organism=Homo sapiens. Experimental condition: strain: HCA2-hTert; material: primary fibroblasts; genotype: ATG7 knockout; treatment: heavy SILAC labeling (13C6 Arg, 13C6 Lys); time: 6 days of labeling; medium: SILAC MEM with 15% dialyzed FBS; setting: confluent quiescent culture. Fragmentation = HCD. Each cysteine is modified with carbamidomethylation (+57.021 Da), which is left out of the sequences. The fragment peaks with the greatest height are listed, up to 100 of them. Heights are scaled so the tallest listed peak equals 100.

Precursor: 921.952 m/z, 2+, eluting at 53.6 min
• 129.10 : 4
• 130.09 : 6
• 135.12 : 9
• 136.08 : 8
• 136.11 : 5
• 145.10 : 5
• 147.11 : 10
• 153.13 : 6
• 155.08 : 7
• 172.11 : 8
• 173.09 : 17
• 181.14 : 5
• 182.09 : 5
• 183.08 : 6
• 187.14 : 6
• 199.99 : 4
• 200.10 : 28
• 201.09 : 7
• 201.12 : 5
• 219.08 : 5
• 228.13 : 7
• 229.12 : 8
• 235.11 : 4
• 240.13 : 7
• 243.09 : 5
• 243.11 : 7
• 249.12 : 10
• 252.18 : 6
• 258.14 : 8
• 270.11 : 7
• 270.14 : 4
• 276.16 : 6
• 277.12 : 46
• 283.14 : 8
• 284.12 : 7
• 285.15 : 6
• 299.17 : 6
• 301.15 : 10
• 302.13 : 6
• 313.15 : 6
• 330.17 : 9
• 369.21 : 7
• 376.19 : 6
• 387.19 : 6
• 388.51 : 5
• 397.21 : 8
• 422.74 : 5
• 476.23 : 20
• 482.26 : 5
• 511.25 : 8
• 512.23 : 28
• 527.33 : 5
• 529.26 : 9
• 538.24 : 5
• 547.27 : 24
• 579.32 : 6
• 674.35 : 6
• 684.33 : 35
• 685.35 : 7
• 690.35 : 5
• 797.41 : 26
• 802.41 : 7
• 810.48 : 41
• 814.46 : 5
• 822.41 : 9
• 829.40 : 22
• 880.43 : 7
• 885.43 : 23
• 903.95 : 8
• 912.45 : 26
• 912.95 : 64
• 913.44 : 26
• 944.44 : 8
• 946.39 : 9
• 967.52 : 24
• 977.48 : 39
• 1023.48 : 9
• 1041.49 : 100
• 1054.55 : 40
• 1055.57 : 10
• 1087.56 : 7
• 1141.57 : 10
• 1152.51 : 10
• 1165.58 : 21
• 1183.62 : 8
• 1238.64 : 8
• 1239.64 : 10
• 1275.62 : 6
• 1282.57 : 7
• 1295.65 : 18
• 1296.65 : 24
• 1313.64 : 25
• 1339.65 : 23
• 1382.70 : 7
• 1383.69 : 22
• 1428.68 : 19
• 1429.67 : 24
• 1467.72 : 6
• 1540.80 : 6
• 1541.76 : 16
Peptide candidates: {"QATLDMQSGIIHAAEEK picked at isotope +1": "90%"}
PTMs: none
Calculated monoisotopic mass: 1840.8989 Da
From protein: 26S proteasome non-ATPase regulatory subunit 11 (PSMD11, O00231)
Residues: 207-223
Taxon: Homo sapiens
Neutral mass: 1841.889 Da (M+1 peak)
Order taken from the database: Q1-A2, M6-Q7, G9-I10, A14-E15
Interpreted peaks: 129.10 -> y1-H2O; 130.09 -> y1-NH3; 145.10 -> internal AT-CO; 147.11 -> y1; 155.08 -> internal AT-H2O; 172.11 -> a2; 173.09 -> internal AT; 182.09 -> b2-H2O; 183.08 -> b2-NH3; 200.10 -> b2; 201.09 -> internal AE; 201.12 -> internal LD-CO; 229.12 -> internal LD; 258.14 -> y2-H2O; 276.16 -> y2; 283.14 -> b3-H2O; 284.12 -> b3-NH3; 301.15 -> b3; 330.17 -> internal TLD; 387.19 -> y3-H2O; 397.21 -> b4-NH3; 476.23 -> y4; 511.25 -> b5-H2O; 512.23 -> b5-NH3; 529.26 -> b5; 547.27 -> y5; 684.33 -> y6; 797.41 -> y7; 912.45 -> prec-H2O++; 912.95 -> prec-NH3++; 967.52 -> y9; 1054.55 -> y10; 1141.57 -> b11-NH3; 1165.58 -> y11-NH3; 1295.65 -> b12; 1296.65 -> b12 M+1; 1313.64 -> y12; 1428.68 -> y13; 1429.67 -> y13 M+1; 1541.76 -> y14